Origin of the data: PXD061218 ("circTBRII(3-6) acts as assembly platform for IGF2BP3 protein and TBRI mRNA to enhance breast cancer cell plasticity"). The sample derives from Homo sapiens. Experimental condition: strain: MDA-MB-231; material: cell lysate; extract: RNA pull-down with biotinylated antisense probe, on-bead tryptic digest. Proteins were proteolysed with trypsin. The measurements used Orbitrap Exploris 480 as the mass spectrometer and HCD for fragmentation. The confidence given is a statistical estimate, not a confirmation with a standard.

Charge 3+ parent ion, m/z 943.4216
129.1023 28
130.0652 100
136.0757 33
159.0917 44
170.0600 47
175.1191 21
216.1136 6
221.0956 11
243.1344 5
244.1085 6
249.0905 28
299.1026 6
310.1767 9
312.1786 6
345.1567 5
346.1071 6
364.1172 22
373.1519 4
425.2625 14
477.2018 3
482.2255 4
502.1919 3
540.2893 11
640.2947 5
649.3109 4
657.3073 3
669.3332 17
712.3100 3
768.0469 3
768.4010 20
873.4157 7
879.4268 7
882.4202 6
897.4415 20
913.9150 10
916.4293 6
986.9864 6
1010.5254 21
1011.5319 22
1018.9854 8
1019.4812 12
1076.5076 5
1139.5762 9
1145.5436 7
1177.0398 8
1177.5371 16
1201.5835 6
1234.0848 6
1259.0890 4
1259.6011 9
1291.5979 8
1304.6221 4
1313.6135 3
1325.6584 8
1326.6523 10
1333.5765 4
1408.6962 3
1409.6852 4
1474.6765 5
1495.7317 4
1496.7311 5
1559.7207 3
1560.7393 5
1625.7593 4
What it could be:
1. M[+15.9949]TDLSDNPIHESM[+15.9949]WELEVEDLHR (99%)
Molecular formula: C119H182N32O44S2; Calculated mass: 2827.2429 Da; Bond coverage: 14 of 22; From protein: RecQ-mediated genome instability protein 2 (RMI2, Q96E14); Position in protein: 122-144; Taxon: Homo sapiens; Stretches of unproven order: M1-T2, S5-E11, S12-M13
What each peak is: 159.0917 W immonium, 175.1191 y1, 221.0956 a2, 249.0905 b2, 312.1786 y2, 346.1071 b3-H2O, 364.1172 b3, 425.2625 y3, 477.2018 b4, 540.2893 y4, 669.3332 y5, 768.4010 y6, 879.4268 y7-H2O, 897.4415 y7, 1010.5254 y8, 1011.5319 y8 isotope, 1076.5076 b10-CH4SO, 1139.5762 y9, 1325.6584 y10, 1326.6523 y10 isotope, 1408.6962 y11-CH4SO, 1559.7207 y12